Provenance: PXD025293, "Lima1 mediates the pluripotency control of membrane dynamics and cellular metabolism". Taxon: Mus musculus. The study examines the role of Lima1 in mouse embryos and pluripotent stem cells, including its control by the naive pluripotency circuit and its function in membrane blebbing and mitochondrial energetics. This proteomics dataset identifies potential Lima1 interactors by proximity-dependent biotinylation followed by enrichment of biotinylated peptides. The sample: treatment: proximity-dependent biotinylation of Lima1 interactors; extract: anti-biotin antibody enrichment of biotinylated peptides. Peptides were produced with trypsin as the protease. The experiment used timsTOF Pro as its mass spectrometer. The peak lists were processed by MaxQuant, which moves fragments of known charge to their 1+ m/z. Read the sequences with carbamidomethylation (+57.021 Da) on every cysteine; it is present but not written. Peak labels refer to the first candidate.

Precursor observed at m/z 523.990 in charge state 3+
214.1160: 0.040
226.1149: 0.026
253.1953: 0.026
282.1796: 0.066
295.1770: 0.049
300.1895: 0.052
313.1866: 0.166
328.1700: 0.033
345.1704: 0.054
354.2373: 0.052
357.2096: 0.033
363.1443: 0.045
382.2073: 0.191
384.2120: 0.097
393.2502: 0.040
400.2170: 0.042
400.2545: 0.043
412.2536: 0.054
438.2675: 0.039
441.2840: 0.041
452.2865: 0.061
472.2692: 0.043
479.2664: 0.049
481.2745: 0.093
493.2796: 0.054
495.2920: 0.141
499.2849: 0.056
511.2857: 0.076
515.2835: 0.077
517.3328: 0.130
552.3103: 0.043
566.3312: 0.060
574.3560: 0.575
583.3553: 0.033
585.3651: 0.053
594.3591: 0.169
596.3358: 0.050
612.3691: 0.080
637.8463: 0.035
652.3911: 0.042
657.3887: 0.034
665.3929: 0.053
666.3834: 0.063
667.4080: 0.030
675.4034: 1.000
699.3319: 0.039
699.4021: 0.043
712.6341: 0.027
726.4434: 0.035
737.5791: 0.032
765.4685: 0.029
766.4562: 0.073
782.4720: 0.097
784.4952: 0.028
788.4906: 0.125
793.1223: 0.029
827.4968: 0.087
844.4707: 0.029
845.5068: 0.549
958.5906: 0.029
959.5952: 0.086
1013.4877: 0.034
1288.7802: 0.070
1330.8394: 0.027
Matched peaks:
* 675.4034 = y7
* 574.3560 = y6
* 845.5068 = y9
* 594.3591 = b6-18
* 313.1866 = b3
* 517.3328 = y5
* 788.4906 = y8
* 782.4720 = b8
* 481.2745 = b5-18
* 827.4968 = y9-18
* 612.3691 = b6
* 282.1796 = int VSI-18
* 499.2849 = b5
* 412.2536 = b4
* 300.1895 = int VSI
* 295.1770 = b3-18
* 400.2170 = int NVVS
* 214.1160 = b2
* 657.3887 = y7-18
* 357.2096 = int GSVL
* 958.5906 = y10
Candidates:
1. VNVVSILGITGSVLAK, probability 0.99
Chemical formula: C71H128N18O21 | Calculated mass: 1568.9501 Da | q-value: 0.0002 | Protein's organism: Mus musculus | Measured neutral mass: 1568.948 Da